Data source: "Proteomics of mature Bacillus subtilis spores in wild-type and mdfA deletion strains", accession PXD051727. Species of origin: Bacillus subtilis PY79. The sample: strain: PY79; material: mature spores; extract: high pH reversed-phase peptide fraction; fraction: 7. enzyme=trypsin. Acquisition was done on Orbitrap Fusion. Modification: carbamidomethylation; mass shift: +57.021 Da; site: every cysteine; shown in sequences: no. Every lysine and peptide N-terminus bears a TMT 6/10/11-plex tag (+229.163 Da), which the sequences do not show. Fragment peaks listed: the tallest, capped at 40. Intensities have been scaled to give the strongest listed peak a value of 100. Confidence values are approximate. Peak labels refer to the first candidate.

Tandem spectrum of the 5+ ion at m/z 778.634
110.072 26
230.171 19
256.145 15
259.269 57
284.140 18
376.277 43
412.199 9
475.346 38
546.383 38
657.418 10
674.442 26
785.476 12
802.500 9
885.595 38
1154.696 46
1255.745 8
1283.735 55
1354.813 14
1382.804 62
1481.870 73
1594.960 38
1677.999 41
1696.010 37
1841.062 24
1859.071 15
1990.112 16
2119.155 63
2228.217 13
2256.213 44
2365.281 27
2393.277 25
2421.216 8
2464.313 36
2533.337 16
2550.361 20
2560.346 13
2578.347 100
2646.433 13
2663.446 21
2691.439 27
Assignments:
2578.347 b19
1481.870 b10
2119.155 b15
1382.804 b9
1283.735 b8
1154.696 b7
2256.213 b16
376.277 y1
1677.999 b12-18
475.346 y2
885.595 b4
546.383 y3
1594.960 b11
1696.010 b12
2464.313 b18
2691.439 b20
2365.281 a17
674.442 y4
110.072 Imm-H
2393.277 b17
1841.062 b13-18
2663.446 a20
2550.361 a19
230.171 tag ion
284.140 internal-PW
1990.112 b14
256.145 internal-PW-28
1859.071 b13
1354.813 a9
2228.217 a16
2560.346 b19-18
785.476 y5-17
657.418 y4-17
802.500 y5
412.199 internal-PWQ
1255.745 a8
Possible sequences: {"ANLKPGDEVVITYMEHHANIIPWQQAVK": "99%"}
Modifications: only the fixed ones; Formula: C169[13C]12H285N42[15N]3O47S; Calculated mass: 3888.1329 Da; Share of listed intensity explained: 92%; Protein: Cysteine desulfurase SufS (sufS, O32164); Protein's organism: Bacillus subtilis; Measured neutral mass: 3888.134 Da